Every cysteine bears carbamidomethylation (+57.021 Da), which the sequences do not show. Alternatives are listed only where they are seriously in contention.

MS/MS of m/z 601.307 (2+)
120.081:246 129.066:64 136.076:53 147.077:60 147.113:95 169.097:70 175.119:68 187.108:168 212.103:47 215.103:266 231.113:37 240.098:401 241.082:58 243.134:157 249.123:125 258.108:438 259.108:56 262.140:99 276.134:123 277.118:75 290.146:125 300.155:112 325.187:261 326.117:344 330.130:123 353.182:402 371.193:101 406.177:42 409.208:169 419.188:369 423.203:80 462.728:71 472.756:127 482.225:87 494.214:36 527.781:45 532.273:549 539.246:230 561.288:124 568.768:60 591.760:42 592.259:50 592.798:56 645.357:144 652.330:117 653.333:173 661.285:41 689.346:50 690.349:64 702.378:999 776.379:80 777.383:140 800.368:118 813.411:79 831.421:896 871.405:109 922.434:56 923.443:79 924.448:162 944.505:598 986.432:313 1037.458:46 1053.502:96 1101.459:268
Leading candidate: EQIEGLIEDR (0.99)
Modifications: none; Elemental formula: C50H84N14O20; Calculated monoisotopic mass: 1200.5986 Da; Bond coverage: 8 of 9; Stretches of unproven order: E1-Q2
Fragment matches:
120.081 246 none
129.066 64 none
136.076 53 none
147.077 60 none
147.113 95 none
169.097 70 none
175.119 68 y1
187.108 168 none
212.103 47 none
215.103 266 none
231.113 37 none
240.098 401 b2-H2O
241.082 58 b2-NH3
243.134 157 internal-IE
249.123 125 none
258.108 438 b2
259.108 56 none
262.140 99 none
276.134 123 none
277.118 75 none
290.146 125 y2
300.155 112 internal-IEG
325.187 261 none
326.117 344 none
330.130 123 none
353.182 402 b3-H2O
371.193 101 b3
406.177 42 none
409.208 169 none
419.188 369 y3
423.203 80 none
462.728 71 none
472.756 127 y8++
482.225 87 b4-H2O
494.214 36 none
527.781 45 y9-H2O++
532.273 549 y4
539.246 230 b5-H2O
561.288 124 none
568.768 60 none
591.760 42 none
592.259 50 none
592.798 56 precursor-NH3++
645.357 144 y5
652.330 117 b6-H2O
653.333 173 none
661.285 41 none
689.346 50 none
690.349 64 none
702.378 999 y6
776.379 80 none
777.383 140 none
800.368 118 none
813.411 79 y7-H2O
831.421 896 y7
871.405 109 none
922.434 56 none
923.443 79 none
924.448 162 none
944.505 598 y8
986.432 313 none
1037.458 46 none
1053.502 96 none
1101.459 268 none

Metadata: Recorded for this sample: run type: standard. Fragmentation | HCD. No biological sample was used; the peptides were synthesised.